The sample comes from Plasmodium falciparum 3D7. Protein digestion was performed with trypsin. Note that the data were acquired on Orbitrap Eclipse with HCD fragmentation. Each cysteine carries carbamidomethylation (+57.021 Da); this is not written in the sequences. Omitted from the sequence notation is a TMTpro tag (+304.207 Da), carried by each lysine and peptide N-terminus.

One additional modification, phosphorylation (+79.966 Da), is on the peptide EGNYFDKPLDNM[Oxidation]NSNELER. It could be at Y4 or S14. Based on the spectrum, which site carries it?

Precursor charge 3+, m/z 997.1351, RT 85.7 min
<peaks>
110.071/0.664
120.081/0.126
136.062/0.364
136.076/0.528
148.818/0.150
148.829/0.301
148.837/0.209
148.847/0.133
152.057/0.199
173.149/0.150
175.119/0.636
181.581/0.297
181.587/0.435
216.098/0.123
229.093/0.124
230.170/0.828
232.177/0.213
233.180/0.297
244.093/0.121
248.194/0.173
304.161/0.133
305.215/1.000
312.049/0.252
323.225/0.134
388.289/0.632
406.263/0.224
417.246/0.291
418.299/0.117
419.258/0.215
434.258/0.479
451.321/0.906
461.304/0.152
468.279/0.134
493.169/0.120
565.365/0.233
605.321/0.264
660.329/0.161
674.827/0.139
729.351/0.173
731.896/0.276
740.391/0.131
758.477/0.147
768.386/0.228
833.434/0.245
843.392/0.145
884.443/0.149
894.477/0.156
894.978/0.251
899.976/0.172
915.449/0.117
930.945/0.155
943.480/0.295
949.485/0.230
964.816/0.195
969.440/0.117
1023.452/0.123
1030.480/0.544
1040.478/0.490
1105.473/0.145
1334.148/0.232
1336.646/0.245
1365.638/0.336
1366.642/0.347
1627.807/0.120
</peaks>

site: S14 | peptide: EGNYFDKPLDNM[Oxidation]NS[Phospho]NELER. S14 accounts for b7++ at 731.896, b4 at 768.386 and b6 at 1030.480, which Y4 cannot do.

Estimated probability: 99%
Fragment matches: 120.081 is immonium F; 136.076 is immonium Y; 175.119 is y1; 304.161 is y2; 305.215 is tag ion; 406.263 is a1; 417.246 is y3; 434.258 is b1; 605.321 is b3; 660.329 is y5; 729.351 is y6-H3PO4; 731.896 is b7++; 740.391 is a4; 758.477 is int. DKPL; 768.386 is b4; 843.392 is y7-H3PO4; 894.477 is b10++; 894.978 is b10++ M+1; 915.449 is b5; 1030.480 is b6